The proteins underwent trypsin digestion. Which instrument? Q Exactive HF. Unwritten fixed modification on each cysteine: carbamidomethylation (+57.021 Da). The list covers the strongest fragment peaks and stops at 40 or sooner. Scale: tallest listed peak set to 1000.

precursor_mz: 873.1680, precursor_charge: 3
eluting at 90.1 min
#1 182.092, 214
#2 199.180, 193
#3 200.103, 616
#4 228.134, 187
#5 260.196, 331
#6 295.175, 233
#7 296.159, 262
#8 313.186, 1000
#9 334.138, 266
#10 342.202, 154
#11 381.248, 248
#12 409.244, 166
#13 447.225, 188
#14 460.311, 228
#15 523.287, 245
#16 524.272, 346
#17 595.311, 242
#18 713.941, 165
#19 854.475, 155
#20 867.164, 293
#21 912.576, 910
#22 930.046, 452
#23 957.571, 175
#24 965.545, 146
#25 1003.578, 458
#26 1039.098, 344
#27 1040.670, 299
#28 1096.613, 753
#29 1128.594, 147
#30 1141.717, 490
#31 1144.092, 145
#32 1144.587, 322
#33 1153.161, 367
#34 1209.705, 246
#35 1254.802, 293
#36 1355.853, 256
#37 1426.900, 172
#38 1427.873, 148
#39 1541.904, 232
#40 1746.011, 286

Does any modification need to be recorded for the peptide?
No, none.

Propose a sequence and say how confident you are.
QALIDAFLGFDATLTKPEIISILK
Confidence: confident, 99%

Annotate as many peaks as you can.
182.092 (b2-H2O), 200.103 (b2), 260.196 (y2), 295.175 (b3-H2O), 296.159 (b3-NH3), 313.186 (b3), 334.138 (int. DAF), 342.202 (int. LID), 409.244 (b4-NH3), 447.225 (int. IDAF), 460.311 (y4), 523.287 (b5-H2O), 524.272 (b5-NH3), 595.311 (b6-NH3), 713.941 (y13++), 854.475 (b8-H2O), 867.164 (p-H2O+++), 912.576 (y8), 930.046 (y17++), 1003.578 (y18++), 1039.098 (y19++), 1040.670 (y9), 1096.613 (y20++), 1141.717 (y10), 1153.161 (y21++), 1209.705 (y22++), 1254.802 (y11), 1355.853 (y12), 1426.900 (y13), 1541.904 (y14), 1746.011 (y16)

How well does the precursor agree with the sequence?
The theoretical value, m/z 873.1666, yields a relative error of +1.7 ppm.